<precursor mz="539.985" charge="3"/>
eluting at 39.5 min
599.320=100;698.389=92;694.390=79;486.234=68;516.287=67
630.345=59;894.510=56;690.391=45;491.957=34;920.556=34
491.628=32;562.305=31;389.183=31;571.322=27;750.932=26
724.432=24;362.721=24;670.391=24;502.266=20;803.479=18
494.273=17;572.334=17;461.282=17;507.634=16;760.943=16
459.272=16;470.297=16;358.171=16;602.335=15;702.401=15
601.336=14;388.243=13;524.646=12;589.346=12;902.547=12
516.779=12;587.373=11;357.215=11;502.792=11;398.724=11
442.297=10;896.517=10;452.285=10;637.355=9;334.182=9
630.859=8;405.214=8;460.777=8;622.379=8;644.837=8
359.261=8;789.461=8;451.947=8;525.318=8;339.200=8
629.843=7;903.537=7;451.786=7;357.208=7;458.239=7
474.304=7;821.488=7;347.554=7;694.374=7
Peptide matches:
1) PPYQLVPVHLDKIV, probability 99%
Modified residues: none
Molecular formula: C78H124N18O19
Explained intensity: 70%
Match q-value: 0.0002
From protein: Ribonuclease K6 (Rnase6, Q9D244)
Residues: 140-153
Precursor neutral mass: 1616.933 Da
Peak assignments:
  359.261 y3
  587.373 y5
  724.432 y6
  362.721 y6²⁺
  920.556 y8
  460.777 y8²⁺
  760.943 y13²⁺
  507.634 y13³⁺
  358.171 b3
  486.234 b4
  599.320 b5
  698.389 b6
  894.510 b8
  516.287 b9²⁺
  630.345 b11²⁺
  694.390 b12²⁺
  750.932 b13²⁺
  902.547 y8-H2O
  903.537 y8-NH3
  622.379 y11-NH3²⁺
  458.239 a4
  571.322 a5
  670.391 a6
  357.215 int LDK
  389.183 int PYQ
  405.214 int YQL
  470.297 int LDKI
  494.273 int HLDK
  502.266 int PYQL
  601.336 int PYQLV
  690.391 int PVHLDK

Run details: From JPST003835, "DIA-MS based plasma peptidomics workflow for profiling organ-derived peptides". Derived from Mus musculus. Sample details: material: kidney; extract: endogenous peptide extract. Note that the peptides were measured with no protease digestion. Spectrometer: timsTOF HT.